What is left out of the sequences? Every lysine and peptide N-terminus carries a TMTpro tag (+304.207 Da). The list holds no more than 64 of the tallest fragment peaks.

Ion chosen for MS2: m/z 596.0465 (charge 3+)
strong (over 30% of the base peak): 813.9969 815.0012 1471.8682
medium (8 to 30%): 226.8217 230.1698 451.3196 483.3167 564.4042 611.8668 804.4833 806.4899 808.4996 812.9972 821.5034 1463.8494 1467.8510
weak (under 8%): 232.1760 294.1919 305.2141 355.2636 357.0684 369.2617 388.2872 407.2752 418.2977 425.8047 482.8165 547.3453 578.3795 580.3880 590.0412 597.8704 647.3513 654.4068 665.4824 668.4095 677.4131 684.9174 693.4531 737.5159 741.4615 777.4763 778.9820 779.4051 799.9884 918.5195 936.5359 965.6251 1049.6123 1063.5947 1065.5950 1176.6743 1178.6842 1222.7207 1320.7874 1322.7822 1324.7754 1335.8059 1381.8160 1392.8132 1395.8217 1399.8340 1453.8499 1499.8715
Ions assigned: 305.21 intact tag, 369.26 b1²⁺, 425.80 b2²⁺, 451.32 y1, 483.32 b3²⁺, 547.35 b4²⁺, 564.40 y2, 590.04 precursor-H2O³⁺, 611.87 b5²⁺, 668.41 b6²⁺, 693.45 y3, 737.52 b1, 804.48 y4-NH3, 821.50 y4, 918.52 y5-H2O, 936.54 y5, 965.63 b3, 1049.61 y6, 1222.72 b5, 1335.81 b6
Candidate: KIDQEIK
Certainty: confident, 99%
Alternatives: none
Modified residues: only the fixed ones | Calculated monoisotopic mass: 1785.1182 Da | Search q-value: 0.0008 | Protein: Chromosome partition protein Smc (smc, Q6MNS9) | Location: 733-739 | Protein's organism: Bdellovibrio bacteriovorus | Measured neutral mass: 1785.118 Da | Order not shown by the fragments: none

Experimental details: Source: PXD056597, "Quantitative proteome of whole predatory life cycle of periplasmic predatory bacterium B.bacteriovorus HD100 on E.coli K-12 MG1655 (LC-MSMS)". Organism of origin: Bdellovibrio bacteriovorus HD100. The sample: strain: HD100 and K-12 MG1655; material: cell pellet; genotype: wild type; medium: Ca/HEPES buffer. The enzyme used for digestion was trypsin. Mass spectrometer used: Orbitrap Fusion Lumos.